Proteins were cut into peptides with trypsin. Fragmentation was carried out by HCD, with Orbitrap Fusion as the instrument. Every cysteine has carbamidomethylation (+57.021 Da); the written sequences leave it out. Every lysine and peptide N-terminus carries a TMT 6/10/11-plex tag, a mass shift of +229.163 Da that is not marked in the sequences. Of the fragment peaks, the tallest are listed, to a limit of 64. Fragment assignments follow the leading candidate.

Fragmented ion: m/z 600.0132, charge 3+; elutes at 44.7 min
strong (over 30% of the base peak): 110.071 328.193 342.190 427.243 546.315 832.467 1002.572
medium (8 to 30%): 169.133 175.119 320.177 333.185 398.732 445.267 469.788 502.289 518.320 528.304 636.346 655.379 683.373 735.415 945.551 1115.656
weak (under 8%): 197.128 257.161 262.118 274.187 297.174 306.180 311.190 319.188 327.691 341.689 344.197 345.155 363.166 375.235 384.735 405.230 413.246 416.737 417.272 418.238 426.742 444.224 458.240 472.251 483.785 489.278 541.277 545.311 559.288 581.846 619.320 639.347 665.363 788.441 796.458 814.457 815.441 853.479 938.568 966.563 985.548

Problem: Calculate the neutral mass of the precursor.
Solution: The neutral mass is 1797.018 Da, from (m/z − 1.00728) × 3.

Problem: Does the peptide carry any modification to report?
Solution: No modifications to list.

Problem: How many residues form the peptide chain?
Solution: The peptide is 15 residues long.

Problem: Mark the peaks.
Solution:
175.119 → y1 +R
274.187 → y2 +V
375.235 → y3 +T
489.278 → y4 +N
636.346 → y5 +F
735.415 → y6 +V
832.467 → y7 +P
416.737 → y7 2+
945.551 → y8 +L
1002.572 → y9 +G
1115.656 → y10 +L
445.267 → b3 +GGT
546.315 → b4 +T
683.373 → b5 +H
342.190 → b5 2+
796.458 → b6 +L
398.732 → b6 2+
853.479 → b7 +G
427.243 → b7 2+
966.563 → b8 +L
483.785 → b8 2+
581.846 → b10 2+ +PV
655.379 → b11 2+ +F
257.161 → y2-NH3
472.251 → y4-NH3
619.320 → y5-NH3
814.457 → y7-H2O
815.441 → y7-NH3
985.548 → y9-NH3
528.304 → b4-H2O
665.363 → b5-H2O
333.185 → b5-H2O 2+
418.238 → b7-H2O 2+
417.272 → a3
938.568 → a8
169.133 → internal PV-CO
197.128 → internal PV
262.118 → internal FN
344.197 → internal PVF
345.155 → internal FNT-H2O
363.166 → internal FNT
458.240 → internal PVFN
559.288 → internal PVFNT
110.071 → immonium H

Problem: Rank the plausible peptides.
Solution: GGTTHLGLPVFNTVR
Match probability: 0.99